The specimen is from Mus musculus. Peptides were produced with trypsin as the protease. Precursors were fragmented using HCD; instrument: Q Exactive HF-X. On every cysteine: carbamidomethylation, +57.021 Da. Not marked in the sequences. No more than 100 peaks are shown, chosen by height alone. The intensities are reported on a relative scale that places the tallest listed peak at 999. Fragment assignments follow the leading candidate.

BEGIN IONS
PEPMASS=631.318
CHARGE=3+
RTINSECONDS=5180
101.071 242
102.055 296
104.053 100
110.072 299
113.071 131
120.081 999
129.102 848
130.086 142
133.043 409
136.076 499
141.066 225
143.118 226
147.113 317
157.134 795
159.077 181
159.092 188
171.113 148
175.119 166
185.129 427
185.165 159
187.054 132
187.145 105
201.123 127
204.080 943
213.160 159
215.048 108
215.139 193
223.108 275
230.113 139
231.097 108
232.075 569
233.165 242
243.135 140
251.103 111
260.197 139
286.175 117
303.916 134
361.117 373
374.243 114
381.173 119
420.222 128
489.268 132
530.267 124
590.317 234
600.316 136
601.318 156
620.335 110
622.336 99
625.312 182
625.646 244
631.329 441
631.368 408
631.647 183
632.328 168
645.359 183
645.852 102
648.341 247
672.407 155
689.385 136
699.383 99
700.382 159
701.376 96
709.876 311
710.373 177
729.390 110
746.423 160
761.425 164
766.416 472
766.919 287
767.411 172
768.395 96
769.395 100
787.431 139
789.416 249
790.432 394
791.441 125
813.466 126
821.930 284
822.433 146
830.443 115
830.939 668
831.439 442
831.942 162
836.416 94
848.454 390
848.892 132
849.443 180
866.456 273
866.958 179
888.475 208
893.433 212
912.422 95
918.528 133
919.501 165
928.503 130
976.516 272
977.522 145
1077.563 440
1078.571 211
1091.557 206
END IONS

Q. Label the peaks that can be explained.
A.
| m/z | ion |
|---|---|
| 147.113 | y1 |
| 260.197 | y2 |
| 374.243 | y3 |
| 489.268 | y4 |
| 590.317 | y5 |
| 689.385 | y6 |
| 790.432 | y7 |
| 918.528 | y8 |
| 645.359 | y11(2+) |
| 709.876 | y12(2+) |
| 766.416 | y13(2+) |
| 830.939 | y14(2+) |
| 866.456 | y15(2+) |
| 232.075 | b2 |
| 361.117 | b3 |
| 129.102 | y1-H2O |
| 130.086 | y1-NH3 |
| 821.930 | y14-H2O(2+) |
| 133.043 | a1 |
| 204.080 | a2 |
| 625.312 | prec-H2O(3+) |
| 625.646 | prec-NH3(3+) |
| 102.055 | immonium E |
| 710.373 | y12(2+)+i |
| 766.919 | y13(2+)+i |
| 791.441 | y7+i |
| 822.433 | y14-H2O(2+)+i |
| 831.439 | y14(2+)+i |
| 831.942 | y14(2+)+2i |
| 866.958 | y15(2+)+i |

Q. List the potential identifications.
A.
1) CAELEEELKTVTN[+0.9840]NLK (confidence 85%)
2) CAELEEELKTVTNN[+0.9840]LK (confidence 15%)
These differ only in where the modification sits.

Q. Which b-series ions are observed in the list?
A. b2 and b3.

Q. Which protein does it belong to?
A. Tropomyosin alpha-1 chain (Tpm1, P58771), residues 190 to 205.

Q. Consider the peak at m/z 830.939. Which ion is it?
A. m/z 830.939 is due to y14(2+), that is, the last 14 residues (ELEEELKTVTNNLK), charge 2+.

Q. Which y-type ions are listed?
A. y1, y2, y3, y4, y5, y6, y7, y8, y11, y12, y13, y14 and y15.